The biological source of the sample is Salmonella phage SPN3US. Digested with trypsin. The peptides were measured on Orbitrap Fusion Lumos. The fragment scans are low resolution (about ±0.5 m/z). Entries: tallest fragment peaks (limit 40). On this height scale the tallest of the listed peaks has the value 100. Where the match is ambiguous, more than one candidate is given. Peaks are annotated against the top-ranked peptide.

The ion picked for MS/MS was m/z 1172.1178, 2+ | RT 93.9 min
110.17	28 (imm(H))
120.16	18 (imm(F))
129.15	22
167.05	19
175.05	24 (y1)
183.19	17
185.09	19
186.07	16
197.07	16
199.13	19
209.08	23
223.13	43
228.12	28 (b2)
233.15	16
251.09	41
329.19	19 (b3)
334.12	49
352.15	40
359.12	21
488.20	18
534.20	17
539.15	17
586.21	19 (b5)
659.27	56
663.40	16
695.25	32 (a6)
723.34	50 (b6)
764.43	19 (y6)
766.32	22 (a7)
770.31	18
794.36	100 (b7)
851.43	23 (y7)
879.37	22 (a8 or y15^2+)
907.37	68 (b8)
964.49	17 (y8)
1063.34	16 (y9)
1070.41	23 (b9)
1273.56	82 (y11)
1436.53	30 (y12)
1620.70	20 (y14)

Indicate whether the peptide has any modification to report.
No, none.

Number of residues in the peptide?
20 amino acid residues.

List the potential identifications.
{"VQTQEHAIYPLVISWFAQGR": "99%"}

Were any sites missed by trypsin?
None.

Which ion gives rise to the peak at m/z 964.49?
Assignment for m/z 964.49: y8, i.e. the last 8 residues (ISWFAQGR), charge 1+.

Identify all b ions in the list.
b2, b3, b5, b6, b7, b8 and b9.